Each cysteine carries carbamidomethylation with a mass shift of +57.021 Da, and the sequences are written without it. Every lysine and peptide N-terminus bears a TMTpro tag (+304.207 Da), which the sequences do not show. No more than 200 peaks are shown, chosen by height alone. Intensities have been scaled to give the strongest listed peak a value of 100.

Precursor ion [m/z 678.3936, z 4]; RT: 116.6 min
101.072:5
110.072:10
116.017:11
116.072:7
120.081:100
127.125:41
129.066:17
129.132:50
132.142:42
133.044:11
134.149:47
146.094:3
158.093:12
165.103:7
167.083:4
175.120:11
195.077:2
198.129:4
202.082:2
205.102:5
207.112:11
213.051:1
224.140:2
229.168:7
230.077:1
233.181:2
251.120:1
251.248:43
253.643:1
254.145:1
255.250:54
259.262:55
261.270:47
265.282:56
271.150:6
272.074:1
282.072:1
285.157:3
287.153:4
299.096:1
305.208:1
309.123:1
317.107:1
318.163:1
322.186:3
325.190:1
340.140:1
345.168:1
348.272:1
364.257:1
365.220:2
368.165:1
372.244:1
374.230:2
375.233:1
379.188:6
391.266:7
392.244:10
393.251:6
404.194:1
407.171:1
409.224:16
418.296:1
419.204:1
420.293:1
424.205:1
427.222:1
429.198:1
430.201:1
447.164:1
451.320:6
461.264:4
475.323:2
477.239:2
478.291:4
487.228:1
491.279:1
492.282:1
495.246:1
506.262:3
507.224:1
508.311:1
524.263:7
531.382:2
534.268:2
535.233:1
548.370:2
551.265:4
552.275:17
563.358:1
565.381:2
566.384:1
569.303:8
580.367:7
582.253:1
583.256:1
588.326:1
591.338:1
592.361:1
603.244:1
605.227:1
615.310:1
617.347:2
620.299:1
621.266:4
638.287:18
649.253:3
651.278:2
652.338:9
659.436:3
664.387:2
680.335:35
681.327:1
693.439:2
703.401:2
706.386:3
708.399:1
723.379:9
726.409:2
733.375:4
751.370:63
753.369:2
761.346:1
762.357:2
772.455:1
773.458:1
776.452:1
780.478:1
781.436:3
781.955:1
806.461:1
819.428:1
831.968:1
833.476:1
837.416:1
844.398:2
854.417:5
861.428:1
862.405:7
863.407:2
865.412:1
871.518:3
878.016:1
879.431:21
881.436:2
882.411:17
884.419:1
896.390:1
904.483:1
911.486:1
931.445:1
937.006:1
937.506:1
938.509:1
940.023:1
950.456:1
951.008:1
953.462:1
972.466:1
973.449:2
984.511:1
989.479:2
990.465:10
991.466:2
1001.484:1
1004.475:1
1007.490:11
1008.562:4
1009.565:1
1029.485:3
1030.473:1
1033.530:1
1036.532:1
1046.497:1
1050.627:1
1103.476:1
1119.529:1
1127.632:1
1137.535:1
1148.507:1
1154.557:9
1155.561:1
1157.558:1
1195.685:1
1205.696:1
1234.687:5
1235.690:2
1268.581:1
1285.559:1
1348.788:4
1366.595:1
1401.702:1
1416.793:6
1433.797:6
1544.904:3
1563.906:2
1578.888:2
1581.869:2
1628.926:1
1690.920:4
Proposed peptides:
1. LIQPDHPQISQQVAASLEK (0.90)
Modified residues: only the fixed ones; Elemental formula: C108[13C]14H202N28[15N]4O36; Calculated monoisotopic mass: 2709.5311 Da; Backbone bonds with an ion: 12 of 18; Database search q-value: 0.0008; Residues the ladder does not order: P4-D5, P7-Q8, I9-S10, Q12-A15
Matched peaks: Imm-Q (101.072), Imm-H (110.072), reporter (127.125), reporter (129.132), reporter (132.142), reporter (134.149), b1+ (418.296), y1+ (451.320), b2+ (531.382), y2+ (580.367), b8++ (617.347), b3+ (659.436), y3+ (693.439), b10-H2O++ (708.399), y4+ (780.478), b11++ (781.436), b5+ (871.518), b6+ (1008.562), b6+ 13C (1009.565), b10-NH3+ (1416.793), b10+ (1433.797)
Probably mixed in: SCQAMFQQINDSFR, 3+, precursor 679.33. Ions: y1+ (175.120), y2+ (322.186), b2+ (552.275), y5+ (638.287), b3+ (680.335), b4+ (751.370), y7+ (879.431), b5+ (882.411), y8+ (1007.490), b6+ (1029.485), y9+ (1154.557)

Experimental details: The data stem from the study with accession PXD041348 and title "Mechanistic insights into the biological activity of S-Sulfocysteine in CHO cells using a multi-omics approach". Origin (species): Cricetulus griseus. Sample details: run type: fraction series; strain: CHO-K1 GS; material: cells; extract: tryptic peptides, high pH reversed-phase fraction; fraction: fraction 3. The digestion used trypsin. Tandem mass spectra were obtained on timsTOF Pro.